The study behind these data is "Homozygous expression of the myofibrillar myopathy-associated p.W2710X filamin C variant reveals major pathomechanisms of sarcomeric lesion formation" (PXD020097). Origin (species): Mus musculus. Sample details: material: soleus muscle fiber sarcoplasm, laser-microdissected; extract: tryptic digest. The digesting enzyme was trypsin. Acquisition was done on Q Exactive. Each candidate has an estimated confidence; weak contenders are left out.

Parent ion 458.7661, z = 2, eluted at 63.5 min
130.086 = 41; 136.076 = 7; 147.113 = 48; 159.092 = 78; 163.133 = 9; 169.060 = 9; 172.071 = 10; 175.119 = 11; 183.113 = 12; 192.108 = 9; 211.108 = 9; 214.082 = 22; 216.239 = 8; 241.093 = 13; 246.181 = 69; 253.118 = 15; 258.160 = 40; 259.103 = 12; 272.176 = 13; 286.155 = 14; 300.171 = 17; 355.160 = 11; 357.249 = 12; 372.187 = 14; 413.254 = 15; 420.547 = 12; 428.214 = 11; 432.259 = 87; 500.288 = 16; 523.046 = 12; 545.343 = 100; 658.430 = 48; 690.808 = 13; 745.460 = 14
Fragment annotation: y1 (147.113), y2 (246.181), y3 (432.259), y4 (545.343), y5 (658.430), y6 (745.460), b1 (172.071), b2 (259.103), b3 (372.187), y1-NH3 (130.086), b2-H2O (241.093), b3-NH3 (355.160), WV-CO internal (258.160), LW-CO internal (272.176), WV internal (286.155), LW internal (300.171), LLW internal (413.254), SLLW internal (500.288), immonium W (159.092)
Possible identities:
#1 (cam)-NSLLWVK [45%]
#2 (cam)-NSILWVK [45%]
Observed mass: 915.518 Da